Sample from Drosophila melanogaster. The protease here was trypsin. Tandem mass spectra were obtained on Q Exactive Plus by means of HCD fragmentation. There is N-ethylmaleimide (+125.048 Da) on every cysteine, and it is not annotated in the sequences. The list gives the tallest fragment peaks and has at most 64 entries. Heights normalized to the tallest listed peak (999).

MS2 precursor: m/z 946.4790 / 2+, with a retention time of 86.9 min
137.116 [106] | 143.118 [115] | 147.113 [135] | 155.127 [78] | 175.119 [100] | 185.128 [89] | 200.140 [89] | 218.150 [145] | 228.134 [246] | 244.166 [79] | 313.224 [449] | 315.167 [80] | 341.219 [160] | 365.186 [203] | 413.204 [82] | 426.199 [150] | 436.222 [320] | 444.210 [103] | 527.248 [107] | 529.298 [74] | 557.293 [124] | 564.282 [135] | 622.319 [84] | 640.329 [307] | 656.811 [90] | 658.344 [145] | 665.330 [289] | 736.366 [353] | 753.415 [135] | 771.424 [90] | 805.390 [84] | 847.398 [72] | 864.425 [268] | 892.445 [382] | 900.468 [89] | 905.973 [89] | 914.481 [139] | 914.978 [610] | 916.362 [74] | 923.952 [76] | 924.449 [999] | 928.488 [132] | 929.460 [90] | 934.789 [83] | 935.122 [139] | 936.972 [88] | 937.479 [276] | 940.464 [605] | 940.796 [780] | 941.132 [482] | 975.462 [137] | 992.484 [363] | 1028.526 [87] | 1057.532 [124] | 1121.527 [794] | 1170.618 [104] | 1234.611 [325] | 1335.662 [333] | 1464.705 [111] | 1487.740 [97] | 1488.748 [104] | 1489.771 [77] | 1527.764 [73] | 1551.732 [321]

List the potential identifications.
IGGISETIEQQATQAM[+15.9949]AK (99%)

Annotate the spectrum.
- a_2, 143.118
- y_1, 147.113
- a_3, 200.140
- y_2, 218.150
- b_3, 228.134
- a_4, 313.224
- internal GGIS, 315.167
- b_4, 341.219
- y_3, 365.186
- y_4, 436.222
- a_6, 529.298
- b_6, 557.293
- y_5, 564.282
- b_7-H2O, 640.329
- b_7, 658.344
- y_6, 665.330
- y_7, 736.366
- b_8-H2O, 753.415
- b_8, 771.424
- y_8-NH3, 847.398
- y_8, 864.425
- b_9, 900.468
- parent-CH4SO(2+), 914.481
- y_9-CH4SO, 928.488
- parent-H2O(2+), 937.479
- y_9-NH3, 975.462
- y_9, 992.484
- b_10, 1028.526
- y_10-CH4SO, 1057.532
- y_10, 1121.527
- y_11-CH4SO, 1170.618
- y_11, 1234.611
- y_12, 1335.662
- y_13, 1464.705
- y_14-CH4SO, 1487.740
- y_14-CH4SO M+1, 1488.748
- b_15, 1527.764
- y_14, 1551.732

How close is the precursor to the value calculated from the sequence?
Theoretical m/z 946.4751; mass error +4.1 ppm.

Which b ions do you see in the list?
b3, b4, b6, b7, b8, b9, b10 and b15.

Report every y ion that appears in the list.
y1, y2, y3, y4, y5, y6, y7, y8, y9, y10, y11, y12, y13 and y14.

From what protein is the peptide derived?
LD12115p (Dmel\CG7289, Q9VQ60), residues 294 to 311.